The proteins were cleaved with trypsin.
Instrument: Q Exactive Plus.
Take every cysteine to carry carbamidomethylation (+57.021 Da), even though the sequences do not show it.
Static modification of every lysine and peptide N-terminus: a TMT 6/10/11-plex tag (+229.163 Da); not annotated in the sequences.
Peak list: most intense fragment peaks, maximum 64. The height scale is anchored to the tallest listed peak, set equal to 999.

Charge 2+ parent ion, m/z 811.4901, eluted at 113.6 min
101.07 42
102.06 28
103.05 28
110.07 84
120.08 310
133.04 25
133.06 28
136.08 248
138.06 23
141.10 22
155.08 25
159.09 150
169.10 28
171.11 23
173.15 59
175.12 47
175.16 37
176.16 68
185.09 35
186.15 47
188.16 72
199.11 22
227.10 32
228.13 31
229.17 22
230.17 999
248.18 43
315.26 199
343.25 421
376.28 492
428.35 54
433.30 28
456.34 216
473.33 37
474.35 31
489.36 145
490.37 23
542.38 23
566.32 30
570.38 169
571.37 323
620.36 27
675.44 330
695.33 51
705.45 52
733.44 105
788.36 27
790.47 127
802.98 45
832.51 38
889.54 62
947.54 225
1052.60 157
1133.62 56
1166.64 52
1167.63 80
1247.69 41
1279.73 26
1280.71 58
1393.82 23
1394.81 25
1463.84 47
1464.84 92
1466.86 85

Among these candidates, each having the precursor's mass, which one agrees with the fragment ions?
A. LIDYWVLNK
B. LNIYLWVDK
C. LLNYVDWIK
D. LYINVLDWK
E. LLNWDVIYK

Best fit: C
A count of matched b and y ions gives 6 for A, 7 for B, 15 for C, 7 for D and 7 for E.

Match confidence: 99%
Peak assignments:
- imm Y, 136.08
- imm W, 159.09
- internal-LN, 228.13
- cleaved tag, 230.17
- a1, 315.26
- b1, 343.25
- y1, 376.28
- a2, 428.35
- b2, 456.34
- y2, 489.36
- a3, 542.38
- b3, 570.38
- y3, 675.44
- a4, 705.45
- b4, 733.44
- y4, 790.47
- p-NH3 2+, 802.98
- b5, 832.51
- y5, 889.54
- b6, 947.54
- y6, 1052.60
- b7, 1133.62
- y7, 1166.64
- y8, 1279.73